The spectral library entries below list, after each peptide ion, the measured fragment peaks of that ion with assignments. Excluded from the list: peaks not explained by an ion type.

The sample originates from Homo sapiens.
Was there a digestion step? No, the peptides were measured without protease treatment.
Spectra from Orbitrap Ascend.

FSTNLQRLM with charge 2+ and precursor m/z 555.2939
120.081 695 imm(F)
207.113 201 a2
228.135 82 int. NL
235.108 85 b2
318.145 68 b3-18
419.244 153 y3
429.236 50 y7-18(2+)
473.249 55 y8-17(2+)
547.303 462 y4
660.386 330 y5
774.429 420 y6
847.440 119 b7
858.448 71 y7-17
875.476 593 y7
962.508 999 y8
Conf.: 99%

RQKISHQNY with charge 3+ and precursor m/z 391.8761
110.071 393 imm(H)
136.076 999 imm(Y)
182.081 406 y1
366.717 98 b6-18(2+)
413.261 93 b3
750.439 446 b6
878.494 254 b7
Conf.: 99%

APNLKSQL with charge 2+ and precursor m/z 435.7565
132.102 87 y1
141.102 125 a2
169.097 52 b2
200.139 72 int. NL-28
212.103 123 int. PN
216.098 45 int. SQ
228.134 47 int. NL
368.231 45 a4
391.725 327 y7-17(2+)
396.225 75 b4
400.238 999 y7(2+)
443.261 57 int. NLKS
453.283 45 int. PNLK
475.288 175 y4
524.321 44 b5
588.373 160 y5
685.389 114 y6-17
702.415 490 y6
799.467 103 y7
870.505 159 p
Conf.: 99%